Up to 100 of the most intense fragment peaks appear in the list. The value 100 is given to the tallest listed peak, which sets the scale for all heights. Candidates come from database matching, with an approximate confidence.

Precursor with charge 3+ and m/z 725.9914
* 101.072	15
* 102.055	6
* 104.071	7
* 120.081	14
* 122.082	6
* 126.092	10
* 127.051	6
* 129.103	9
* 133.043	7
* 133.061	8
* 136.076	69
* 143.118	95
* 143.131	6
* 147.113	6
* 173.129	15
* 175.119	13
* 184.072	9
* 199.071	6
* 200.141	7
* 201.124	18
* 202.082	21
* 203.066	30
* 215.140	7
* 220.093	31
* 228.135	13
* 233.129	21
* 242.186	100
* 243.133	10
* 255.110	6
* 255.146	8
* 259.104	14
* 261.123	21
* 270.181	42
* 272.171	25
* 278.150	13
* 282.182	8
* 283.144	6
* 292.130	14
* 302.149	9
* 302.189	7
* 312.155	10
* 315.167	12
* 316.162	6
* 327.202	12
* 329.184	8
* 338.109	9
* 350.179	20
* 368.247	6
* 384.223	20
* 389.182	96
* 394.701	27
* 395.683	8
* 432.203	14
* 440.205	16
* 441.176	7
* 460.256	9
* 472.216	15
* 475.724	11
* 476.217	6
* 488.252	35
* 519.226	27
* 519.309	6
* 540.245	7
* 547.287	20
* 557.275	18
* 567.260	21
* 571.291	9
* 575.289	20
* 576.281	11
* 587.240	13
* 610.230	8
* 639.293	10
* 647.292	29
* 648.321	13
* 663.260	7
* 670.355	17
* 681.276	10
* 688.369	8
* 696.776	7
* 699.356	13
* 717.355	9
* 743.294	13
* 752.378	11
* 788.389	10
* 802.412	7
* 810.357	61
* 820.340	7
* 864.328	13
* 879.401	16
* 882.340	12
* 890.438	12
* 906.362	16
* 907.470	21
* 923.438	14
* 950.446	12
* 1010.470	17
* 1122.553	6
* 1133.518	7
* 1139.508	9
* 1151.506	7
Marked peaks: 175.119 = y1 | 272.171 = y2 | 432.203 = y3 | 519.226 = y4 | 647.292 = y5 | 810.357 = y6 | 923.438 = y7 | 1010.470 = y8 | 1139.508 = y9 | 259.104 = b2 | 472.216 = b4 | 587.240 = b5 | 255.146 = y2-NH3 | 743.294 = b7-H2O | 906.362 = b8-H2O | 101.072 = Imm-Q | 102.055 = Imm-E | 133.043 = Imm-C(cam) | 136.076 = Imm-Y
Peptide: [Carbamidomethyl]-NSNVDSSYLESLYQSC[Carbamidomethyl]PR, weak, 55%; or NSNVD[Carbamidomethyl]SSYLESLYQSC[Carbamidomethyl]PR, very weak, 5%

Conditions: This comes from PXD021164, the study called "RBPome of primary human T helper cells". Material from Homo sapiens was analysed. enzyme=trypsin. These are HCD spectra acquired on Q Exactive HF.